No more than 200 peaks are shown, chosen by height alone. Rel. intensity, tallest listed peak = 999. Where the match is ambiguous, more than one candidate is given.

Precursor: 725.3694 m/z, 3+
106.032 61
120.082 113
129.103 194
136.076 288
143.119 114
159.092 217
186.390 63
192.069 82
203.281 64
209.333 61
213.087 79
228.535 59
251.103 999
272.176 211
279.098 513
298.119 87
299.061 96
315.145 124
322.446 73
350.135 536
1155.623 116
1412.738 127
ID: DYAVWQQQFIQSELYKK (toss-up)
Precursor neutral mass: 2173.086 Da
Assigned peaks:
y9 1155.623
b2 279.098
b3 350.135
y1-H2O 129.103
a2 251.103
int(WQ) 315.145
immonium F 120.082
immonium Y 136.076
immonium W 159.092

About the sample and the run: The sample derives from Bacillus subtilis subsp. subtilis str. 168. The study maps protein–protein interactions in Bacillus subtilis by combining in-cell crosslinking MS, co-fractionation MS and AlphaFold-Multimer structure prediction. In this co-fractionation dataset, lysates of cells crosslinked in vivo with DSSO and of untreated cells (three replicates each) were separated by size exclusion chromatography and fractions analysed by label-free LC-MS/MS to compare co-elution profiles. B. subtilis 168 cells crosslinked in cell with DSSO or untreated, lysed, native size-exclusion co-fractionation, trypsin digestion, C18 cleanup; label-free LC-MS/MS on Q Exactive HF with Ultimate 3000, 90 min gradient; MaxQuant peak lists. Protease for the digest: trypsin.